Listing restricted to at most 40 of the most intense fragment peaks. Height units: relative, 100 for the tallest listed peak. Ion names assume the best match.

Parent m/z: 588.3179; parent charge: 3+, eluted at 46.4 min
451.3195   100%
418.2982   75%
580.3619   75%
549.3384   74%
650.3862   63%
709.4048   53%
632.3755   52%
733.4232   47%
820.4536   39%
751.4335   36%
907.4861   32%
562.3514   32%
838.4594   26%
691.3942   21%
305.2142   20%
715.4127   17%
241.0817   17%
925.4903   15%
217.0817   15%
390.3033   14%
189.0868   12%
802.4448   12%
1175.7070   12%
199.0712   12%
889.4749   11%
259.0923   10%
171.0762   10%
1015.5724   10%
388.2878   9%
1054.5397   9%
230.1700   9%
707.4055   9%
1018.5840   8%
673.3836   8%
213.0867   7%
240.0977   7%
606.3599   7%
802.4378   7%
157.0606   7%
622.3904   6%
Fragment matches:
m/z 451.3195: y1 +K(tmtpro)
m/z 580.3619: y2 +E
m/z 709.4048: y3 +E
m/z 418.2982: b1 +(tmtpro)-I
m/z 549.3384: b2 +M
m/z 650.3862: b3 +T
m/z 751.4335: b4 +T
m/z 838.4594: b5 +S
m/z 925.4903: b6 +S
m/z 1054.5397: b7 +E
m/z 562.3514: y2-H2O
m/z 691.3942: y3-H2O
m/z 632.3755: b3-H2O
m/z 733.4232: b4-H2O
m/z 820.4536: b5-H2O
m/z 907.4861: b6-H2O
m/z 390.3033: a1
m/z 622.3904: a3
m/z 171.0762: internal-TS-H2O
m/z 189.0868: internal-TS
m/z 199.0712: internal-SE-H2O
m/z 217.0817: internal-SE
m/z 241.0817: internal-EE-H2O
m/z 259.0923: internal-EE
m/z 305.2142: intact tag
Sequence: (tmtpro)-IMTTSSEEEK(tmtpro) - 0.99
Observed mass: 1761.932 Da; Residues the ladder does not order: none

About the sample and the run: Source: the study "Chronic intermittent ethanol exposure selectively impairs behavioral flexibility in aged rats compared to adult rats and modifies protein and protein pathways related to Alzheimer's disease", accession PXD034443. The sample comes from Rattus norvegicus. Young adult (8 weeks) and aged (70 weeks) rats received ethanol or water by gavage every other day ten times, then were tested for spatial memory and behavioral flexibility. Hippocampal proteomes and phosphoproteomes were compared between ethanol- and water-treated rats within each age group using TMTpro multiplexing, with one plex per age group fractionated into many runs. Conditions of this sample: material: hippocampus; time: aged (70 weeks old at start); tmt mix: ethanol gavage and water gavage rats; fraction: 23. Digest: trypsin. The instrument was Q Exactive HF.